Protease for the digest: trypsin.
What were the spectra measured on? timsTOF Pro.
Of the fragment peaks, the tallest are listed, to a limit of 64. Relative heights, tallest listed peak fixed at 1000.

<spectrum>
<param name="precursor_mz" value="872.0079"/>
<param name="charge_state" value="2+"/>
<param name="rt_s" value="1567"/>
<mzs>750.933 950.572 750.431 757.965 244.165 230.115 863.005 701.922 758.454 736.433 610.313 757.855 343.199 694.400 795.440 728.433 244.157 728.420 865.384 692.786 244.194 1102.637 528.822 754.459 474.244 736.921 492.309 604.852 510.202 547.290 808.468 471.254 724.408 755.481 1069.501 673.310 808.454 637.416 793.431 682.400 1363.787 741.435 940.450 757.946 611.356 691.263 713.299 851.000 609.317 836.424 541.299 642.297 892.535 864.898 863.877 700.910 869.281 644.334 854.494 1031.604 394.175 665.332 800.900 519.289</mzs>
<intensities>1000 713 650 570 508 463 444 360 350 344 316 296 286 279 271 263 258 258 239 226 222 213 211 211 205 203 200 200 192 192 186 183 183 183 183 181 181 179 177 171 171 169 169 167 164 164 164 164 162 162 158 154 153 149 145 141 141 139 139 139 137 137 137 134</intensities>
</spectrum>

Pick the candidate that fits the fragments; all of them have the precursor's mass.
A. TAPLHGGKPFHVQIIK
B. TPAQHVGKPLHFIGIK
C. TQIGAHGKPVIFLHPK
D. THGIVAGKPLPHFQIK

Candidate C. Ion types: b and y; matched: 0 for A, 0 for B, 11 for C and 1 for D.

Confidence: confident
Peak annotations:
- 230.115: b2
- 244.165: y2
- 343.199: b3
- 471.254: b5
- 665.332: b7
- 700.910: y13++
- 741.435: b14-H2O++
- 750.431: b14++
- 750.933: b14++ 13C
- 754.459: y6
- 793.431: b8
- 863.005: precursor-H2O++
- 950.572: y8
- 1102.637: b11